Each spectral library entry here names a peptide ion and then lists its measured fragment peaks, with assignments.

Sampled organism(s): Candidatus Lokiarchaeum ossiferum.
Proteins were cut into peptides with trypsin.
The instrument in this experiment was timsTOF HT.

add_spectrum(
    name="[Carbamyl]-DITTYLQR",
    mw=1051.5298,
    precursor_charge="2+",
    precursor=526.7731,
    peaks=[(185.081, 2), (201.123, 4), (229.117, 1), (244.126, 1, "a(2)"), (244.132, 2), (272.124, 2, "b(2)"), (281.134, 1), (284.154, 1), (285.194, 1), (286.148, 5, "y(2)-NH3"), (303.175, 4, "y(2)"), (304.123, 1), (327.157, 1), (348.158, 2), (355.160, 4, "b(3)-H2O"), (373.170, 2, "b(3)"), (373.199, 3), (379.205, 2), (382.711, 1), (391.216, 2, "y(6)²⁺"), (399.235, 5, "y(3)-NH3"), (413.213, 1), (416.247, 2), (416.262, 15, "y(3)"), (434.738, 1), (438.194, 4), (443.748, 2), (444.731, 2), (447.287, 2), (451.255, 1), (456.209, 6, "b(4)-H2O"), (465.773, 1), (478.747, 1), (496.260, 3), (496.310, 2), (500.738, 1), (509.264, 2), (536.263, 2), (563.304, 2), (579.303, 2), (579.325, 38, "y(4)"), (579.344, 2), (617.366, 2), (621.358, 1), (636.346, 2), (663.346, 2, "y(5)-NH3"), (680.348, 2), (680.373, 68, "y(5)"), (689.420, 2), (719.377, 3), (737.368, 1), (737.397, 4), (745.401, 18), (746.416, 2), (763.399, 1), (763.412, 3, "y(6)-H2O"), (764.410, 4), (765.397, 2), (775.386, 1), (781.421, 100, "y(6)"), (782.445, 2), (793.392, 1), (894.509, 5, "y(7)"), (894.535, 1)]
)
Confidence: probable

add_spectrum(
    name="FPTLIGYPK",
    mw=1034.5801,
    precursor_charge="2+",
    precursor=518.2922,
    peaks=[(216.142, 3), (217.128, 7), (244.161, 11), (244.166, 5, "y(2)"), (258.141, 5), (267.195, 4), (302.151, 3), (320.167, 6), (367.229, 5), (387.234, 7, "y(7)-H2O²⁺"), (387.240, 5), (387.733, 7, "y(7)-H2O²⁺ isotope"), (389.217, 4, "y(3)-H2O"), (408.238, 3), (421.280, 6), (426.269, 5), (435.760, 12, "y(8)-H2O²⁺"), (444.748, 5), (444.762, 73, "y(8)²⁺"), (455.276, 7), (459.255, 4, "b(4)"), (464.251, 19, "y(4)"), (483.300, 7), (500.785, 6), (503.292, 5), (509.783, 4, "p-NH3²⁺"), (520.316, 5), (531.293, 4), (540.242, 5), (544.341, 4), (553.326, 4), (554.327, 5, "b(5)-H2O"), (566.336, 5), (577.318, 3), (577.337, 25, "y(5)"), (578.337, 25), (617.368, 10), (629.364, 6, "b(6)"), (632.368, 4), (635.279, 4), (646.364, 5), (662.354, 3), (690.402, 4), (690.418, 29, "y(6)"), (690.442, 4), (700.358, 7), (756.426, 5), (757.418, 5), (759.391, 4), (762.439, 6), (768.332, 4), (777.415, 3), (780.377, 3), (780.385, 4), (791.439, 8), (791.466, 100, "y(7)"), (795.419, 5), (801.454, 7), (802.443, 4), (888.493, 5), (888.515, 47, "y(8)"), (889.531, 5), (890.492, 4), (917.531, 4)]
)
Confidence: probable